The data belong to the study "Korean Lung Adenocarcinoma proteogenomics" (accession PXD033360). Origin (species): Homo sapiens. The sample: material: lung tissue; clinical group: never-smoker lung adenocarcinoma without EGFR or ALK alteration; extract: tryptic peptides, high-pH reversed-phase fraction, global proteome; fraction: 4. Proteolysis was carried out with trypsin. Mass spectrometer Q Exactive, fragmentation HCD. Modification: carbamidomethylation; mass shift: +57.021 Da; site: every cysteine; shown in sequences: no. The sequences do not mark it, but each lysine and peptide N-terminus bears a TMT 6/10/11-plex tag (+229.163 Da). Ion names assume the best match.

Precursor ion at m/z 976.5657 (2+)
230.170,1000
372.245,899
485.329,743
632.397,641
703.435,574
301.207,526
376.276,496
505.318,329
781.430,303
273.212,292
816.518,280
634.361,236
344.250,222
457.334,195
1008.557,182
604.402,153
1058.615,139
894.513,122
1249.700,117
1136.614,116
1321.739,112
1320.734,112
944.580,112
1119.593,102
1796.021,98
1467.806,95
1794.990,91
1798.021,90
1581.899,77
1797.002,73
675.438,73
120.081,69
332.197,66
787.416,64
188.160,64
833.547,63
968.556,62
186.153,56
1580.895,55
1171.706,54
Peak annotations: y1 (376.276) | y2 (505.318) | y3 (634.361) | y4 (781.430) | y5 (894.513) | y6 (1008.557) | y7 (1136.614) | y8 (1249.700) | y9 (1320.734) | y10 (1467.806) | y11 (1580.895) | b1 (301.207) | b2 (372.245) | b3 (485.329) | b4 (632.397) | b5 (703.435) | b6 (816.518) | b7 (944.580) | b8 (1058.615) | b9 (1171.706) | y7-17 (1119.593) | a1 (273.212) | a2 (344.250) | a3 (457.334) | a4 (604.402) | a5 (675.438) | int. ALF (332.197) | imm. F (120.081) | whole tag (230.170) | y9 isotope (1321.739) | y11 isotope (1581.899)
Candidate: AALFALQNLFEEK - confident, 99%
PTMs: only the fixed ones | Formula: C86[13C]8H148N18[15N]2O24 | Precursor mass error: -0.8 ppm | Bonds covered: 12 of 12 | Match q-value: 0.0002 | Protein match: Methionine synthase (MTR, Q99707) | Position in protein: 204-216 | Organism: Homo sapiens | Neutral mass: 1951.117 Da